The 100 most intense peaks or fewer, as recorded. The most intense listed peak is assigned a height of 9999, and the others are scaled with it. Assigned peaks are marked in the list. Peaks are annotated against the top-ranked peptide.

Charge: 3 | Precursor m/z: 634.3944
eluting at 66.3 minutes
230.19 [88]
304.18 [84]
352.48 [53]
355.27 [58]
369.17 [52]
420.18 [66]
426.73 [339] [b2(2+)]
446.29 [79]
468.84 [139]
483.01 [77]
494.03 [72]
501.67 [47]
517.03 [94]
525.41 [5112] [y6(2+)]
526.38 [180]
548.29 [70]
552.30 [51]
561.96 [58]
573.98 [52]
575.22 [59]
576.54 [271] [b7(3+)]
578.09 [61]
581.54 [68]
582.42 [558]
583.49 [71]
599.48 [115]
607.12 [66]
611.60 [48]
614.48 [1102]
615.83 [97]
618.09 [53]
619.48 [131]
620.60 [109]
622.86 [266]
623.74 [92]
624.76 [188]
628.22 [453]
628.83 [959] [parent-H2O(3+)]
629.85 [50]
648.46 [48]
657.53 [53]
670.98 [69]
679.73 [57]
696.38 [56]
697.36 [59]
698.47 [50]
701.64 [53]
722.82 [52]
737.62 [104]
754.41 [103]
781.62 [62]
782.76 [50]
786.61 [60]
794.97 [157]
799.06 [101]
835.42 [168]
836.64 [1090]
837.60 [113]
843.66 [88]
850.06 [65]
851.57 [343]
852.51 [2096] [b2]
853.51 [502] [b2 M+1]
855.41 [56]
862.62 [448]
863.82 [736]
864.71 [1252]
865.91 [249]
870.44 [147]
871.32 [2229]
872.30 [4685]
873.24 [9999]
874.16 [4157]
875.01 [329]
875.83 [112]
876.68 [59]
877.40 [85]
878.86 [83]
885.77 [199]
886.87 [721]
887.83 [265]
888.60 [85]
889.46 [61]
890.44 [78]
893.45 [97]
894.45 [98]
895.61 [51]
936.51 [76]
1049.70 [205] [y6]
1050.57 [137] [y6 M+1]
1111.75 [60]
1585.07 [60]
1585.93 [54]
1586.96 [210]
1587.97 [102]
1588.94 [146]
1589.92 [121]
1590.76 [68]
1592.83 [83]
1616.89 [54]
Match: (tmtpro)-K(tmtpro)DISQNK(tmtpro)R, 98%
Molecular formula: C64[13C]21H148N18[15N]6O23 | Precursor mass error: -3.3 ppm | Explained intensity: 21% | Bonds covered: 2 of 7 | Stretches of unproven order: K1-D2, I3-K7

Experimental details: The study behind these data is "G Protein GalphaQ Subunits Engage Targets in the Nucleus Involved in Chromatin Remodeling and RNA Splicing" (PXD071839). The sample was prepared from Homo sapiens. Digestion of the proteins employed trypsin. Setup: Orbitrap Fusion, CID. Fragments were measured at unit resolution, so match them within 0.5 m/z.